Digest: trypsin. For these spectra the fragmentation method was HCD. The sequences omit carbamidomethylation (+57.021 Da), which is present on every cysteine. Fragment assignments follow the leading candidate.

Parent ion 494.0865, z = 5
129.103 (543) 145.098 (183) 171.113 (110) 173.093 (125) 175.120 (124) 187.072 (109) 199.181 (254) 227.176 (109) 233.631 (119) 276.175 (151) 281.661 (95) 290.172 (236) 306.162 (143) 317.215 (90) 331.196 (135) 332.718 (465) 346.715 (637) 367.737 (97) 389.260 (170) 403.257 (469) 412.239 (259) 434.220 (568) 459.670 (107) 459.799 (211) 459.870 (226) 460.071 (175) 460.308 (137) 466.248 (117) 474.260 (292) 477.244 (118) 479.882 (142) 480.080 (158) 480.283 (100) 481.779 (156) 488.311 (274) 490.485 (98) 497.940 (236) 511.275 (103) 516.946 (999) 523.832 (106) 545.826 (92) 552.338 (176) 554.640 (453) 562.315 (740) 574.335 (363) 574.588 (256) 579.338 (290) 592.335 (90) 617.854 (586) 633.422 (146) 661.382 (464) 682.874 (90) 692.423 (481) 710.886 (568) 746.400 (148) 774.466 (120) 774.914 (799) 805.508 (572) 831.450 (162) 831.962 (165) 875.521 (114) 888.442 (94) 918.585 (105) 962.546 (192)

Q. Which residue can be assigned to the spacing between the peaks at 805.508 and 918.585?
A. Here the gap is 113.077, a match for leucine or isoleucine (L/I) with its residue mass of 113.084.

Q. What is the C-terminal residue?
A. The residue is arginine (R).

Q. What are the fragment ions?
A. a2 at 145.10, internal LG at 171.11, b2 at 173.09, y1 at 175.12, internal GE at 187.07, internal LL-CO at 199.18, internal LL at 227.18, b4++ at 233.63, y4++ at 281.66, b5++ at 290.17, y2 at 306.16, y5++ at 331.20, b6++ at 346.72, b7++ at 403.26, y11+++ at 412.24, y3 at 434.22, y21^5 at 459.67, b8++ at 459.80, y21^5 13C at 459.87, y21^5 13C2 at 460.07, y13+++ at 474.26, y22^5 at 479.88, y22^5 13C at 480.08, y22^5 13C2 at 480.28, y8++ at 481.78, b9++ at 488.31, parent-H2O^5 at 490.49, y14+++ at 497.94, y15+++ at 516.95, b10++ at 523.83, y9++ at 545.83, b11++ at 552.34, y16+++ at 554.64, y4 at 562.32, y10++ at 574.34, b5 at 579.34, y17+++ at 592.34, y11++ at 617.85, y5 at 661.38, b6 at 692.42, y13++ at 710.89, y14++ at 746.40, y6 at 774.47, y15++ at 774.91, b7 at 805.51, y16++ at 831.45, y7 at 875.52, b8 at 918.59, y8 at 962.55

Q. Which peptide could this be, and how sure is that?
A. ATHRLLLLGAGESGKSTIVKQMR 99%